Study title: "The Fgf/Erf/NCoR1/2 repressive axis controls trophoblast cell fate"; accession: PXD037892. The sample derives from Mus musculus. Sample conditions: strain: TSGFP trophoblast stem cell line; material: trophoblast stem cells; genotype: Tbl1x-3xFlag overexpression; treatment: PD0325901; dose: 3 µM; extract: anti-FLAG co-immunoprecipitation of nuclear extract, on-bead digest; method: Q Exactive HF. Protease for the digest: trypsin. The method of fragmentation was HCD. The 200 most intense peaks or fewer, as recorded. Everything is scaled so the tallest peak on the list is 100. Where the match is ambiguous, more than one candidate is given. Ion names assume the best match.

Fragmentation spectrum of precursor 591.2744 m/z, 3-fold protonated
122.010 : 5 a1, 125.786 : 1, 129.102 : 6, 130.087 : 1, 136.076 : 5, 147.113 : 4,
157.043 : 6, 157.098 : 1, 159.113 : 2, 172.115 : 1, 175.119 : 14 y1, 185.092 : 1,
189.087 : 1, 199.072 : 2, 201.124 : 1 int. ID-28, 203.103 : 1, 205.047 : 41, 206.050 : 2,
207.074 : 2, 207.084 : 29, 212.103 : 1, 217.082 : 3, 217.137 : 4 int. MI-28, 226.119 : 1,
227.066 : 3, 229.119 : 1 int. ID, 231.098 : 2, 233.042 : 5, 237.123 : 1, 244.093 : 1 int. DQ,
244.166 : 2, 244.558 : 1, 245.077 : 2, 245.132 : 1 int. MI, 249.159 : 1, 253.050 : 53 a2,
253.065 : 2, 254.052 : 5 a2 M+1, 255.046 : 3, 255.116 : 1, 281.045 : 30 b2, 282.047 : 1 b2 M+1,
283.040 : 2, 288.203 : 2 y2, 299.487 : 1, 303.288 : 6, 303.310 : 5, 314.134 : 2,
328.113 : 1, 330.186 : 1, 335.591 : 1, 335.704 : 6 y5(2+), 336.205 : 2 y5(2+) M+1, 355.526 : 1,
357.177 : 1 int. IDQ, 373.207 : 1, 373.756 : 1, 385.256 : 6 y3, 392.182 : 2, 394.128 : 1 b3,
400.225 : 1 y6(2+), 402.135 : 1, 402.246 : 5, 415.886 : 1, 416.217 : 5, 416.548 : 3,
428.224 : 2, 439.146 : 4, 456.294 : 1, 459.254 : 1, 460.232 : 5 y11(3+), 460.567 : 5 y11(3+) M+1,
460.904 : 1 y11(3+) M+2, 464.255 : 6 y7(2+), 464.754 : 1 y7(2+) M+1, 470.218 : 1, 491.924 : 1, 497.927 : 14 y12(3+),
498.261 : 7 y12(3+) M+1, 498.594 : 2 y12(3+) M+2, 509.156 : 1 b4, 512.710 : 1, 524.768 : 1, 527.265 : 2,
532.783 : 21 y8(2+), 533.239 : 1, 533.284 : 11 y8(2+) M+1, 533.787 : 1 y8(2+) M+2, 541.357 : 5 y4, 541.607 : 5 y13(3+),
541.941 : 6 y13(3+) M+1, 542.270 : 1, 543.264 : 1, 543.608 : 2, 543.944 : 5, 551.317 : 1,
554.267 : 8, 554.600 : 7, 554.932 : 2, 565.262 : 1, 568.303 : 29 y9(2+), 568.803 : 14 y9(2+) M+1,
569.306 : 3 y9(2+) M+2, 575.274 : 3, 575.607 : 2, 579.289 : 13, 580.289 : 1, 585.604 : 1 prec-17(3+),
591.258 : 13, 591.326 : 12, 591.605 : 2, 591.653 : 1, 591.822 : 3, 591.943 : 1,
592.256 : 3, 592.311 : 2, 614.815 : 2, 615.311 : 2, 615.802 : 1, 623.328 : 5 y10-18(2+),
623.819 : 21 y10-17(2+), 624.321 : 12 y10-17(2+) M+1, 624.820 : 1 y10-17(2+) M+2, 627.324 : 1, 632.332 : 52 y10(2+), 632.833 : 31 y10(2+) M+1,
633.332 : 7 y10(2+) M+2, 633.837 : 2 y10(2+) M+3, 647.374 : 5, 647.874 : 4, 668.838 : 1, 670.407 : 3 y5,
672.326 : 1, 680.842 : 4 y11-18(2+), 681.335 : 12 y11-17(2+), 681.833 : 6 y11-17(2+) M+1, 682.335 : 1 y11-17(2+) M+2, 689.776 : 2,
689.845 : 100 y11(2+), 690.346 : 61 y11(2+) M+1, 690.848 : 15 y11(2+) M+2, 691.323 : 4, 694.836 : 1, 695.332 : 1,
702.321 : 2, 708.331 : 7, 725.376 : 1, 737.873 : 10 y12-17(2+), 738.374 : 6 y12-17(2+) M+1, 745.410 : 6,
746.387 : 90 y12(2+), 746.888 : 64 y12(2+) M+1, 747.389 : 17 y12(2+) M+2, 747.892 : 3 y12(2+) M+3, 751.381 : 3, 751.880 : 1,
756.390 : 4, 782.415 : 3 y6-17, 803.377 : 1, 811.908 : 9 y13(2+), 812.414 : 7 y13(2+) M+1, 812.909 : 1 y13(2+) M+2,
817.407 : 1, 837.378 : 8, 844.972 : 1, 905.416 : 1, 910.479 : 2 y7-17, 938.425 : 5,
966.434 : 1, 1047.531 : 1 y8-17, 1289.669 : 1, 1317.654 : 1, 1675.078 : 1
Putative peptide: C[+45.9877]MIDQAHQEERPIR
Match probability: 0.99
Matched intensity: 71%
Backbone bonds with an ion: 13 of 13
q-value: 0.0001
From protein: Eukaryotic translation initiation factor 3 subunit K (Eif3k, Q9DBZ5)
Residues: 87-100
Neutral mass: 1770.801 Da